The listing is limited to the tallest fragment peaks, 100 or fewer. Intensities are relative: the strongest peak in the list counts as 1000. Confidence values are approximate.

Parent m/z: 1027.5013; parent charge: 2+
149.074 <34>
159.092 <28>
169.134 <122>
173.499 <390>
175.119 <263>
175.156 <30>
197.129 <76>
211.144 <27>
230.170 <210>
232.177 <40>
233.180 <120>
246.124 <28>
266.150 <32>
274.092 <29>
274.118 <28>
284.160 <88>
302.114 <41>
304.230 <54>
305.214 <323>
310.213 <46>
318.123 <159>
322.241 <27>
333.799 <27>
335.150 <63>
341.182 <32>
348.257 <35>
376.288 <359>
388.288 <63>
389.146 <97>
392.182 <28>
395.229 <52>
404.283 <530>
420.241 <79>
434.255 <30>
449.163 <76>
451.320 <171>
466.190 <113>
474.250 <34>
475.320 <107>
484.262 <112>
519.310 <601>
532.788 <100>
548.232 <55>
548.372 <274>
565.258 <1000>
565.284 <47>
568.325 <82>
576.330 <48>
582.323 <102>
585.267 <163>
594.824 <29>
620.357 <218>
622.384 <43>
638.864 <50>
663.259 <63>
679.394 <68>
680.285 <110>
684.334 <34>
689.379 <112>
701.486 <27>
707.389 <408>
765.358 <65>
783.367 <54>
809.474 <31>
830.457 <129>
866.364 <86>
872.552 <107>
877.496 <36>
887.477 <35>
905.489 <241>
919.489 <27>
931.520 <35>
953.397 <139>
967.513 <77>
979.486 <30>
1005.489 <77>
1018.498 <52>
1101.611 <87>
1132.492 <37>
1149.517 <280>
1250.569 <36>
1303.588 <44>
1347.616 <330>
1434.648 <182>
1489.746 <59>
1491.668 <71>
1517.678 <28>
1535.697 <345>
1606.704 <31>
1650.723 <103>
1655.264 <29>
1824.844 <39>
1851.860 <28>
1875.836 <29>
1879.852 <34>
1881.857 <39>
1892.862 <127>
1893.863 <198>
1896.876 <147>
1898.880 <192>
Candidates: {"[TMTpro]-VDTSPTPVSWDVMC[Carbamidomethyl]R": "confident"}
Theoretical neutral mass: 2052.9933 Da
Backbone bonds with an ion: 13 of 14
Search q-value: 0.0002
Observed mass: 2052.988 Da
What each peak is:
159.09	Imm-W
169.13	int(PV-CO)
175.12	y1
197.13	int(PV)
246.12	int(SW-CO)
266.15	int(PVS-H2O)
274.12	int(SW)
284.16	int(PVS)
302.11	int(WD)
305.21	tag ion
318.12	y2-NH3
335.15	y2
376.29	a1
389.15	int(SWD)
395.23	int(PTPV)
404.28	b1
449.16	y3-NH3
466.19	y3
519.31	b2
548.23	y4-NH3
565.26	y4
585.27	int(PVSWD)
620.36	b3
663.26	y5-NH3
679.39	a4
680.29	y5
684.33	int(PVSWDV)
689.38	b4-H2O
707.39	b4
866.36	y6
877.50	a6
887.48	b6-H2O
905.49	b6
953.40	y7
1018.50	precursor-H2O²⁺
1101.61	b8
1132.49	y9-NH3
1149.52	y9
1250.57	y10
1347.62	y11
1434.65	y12
1489.75	b11
1517.68	y13-H2O
1535.70	y13
1650.72	y14

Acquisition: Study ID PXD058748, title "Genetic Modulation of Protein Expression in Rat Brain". The sample originates from Rattus norvegicus. Sample conditions: material: whole brain. The digesting enzyme was trypsin. The measurements used Orbitrap Fusion as the mass spectrometer and HCD for fragmentation.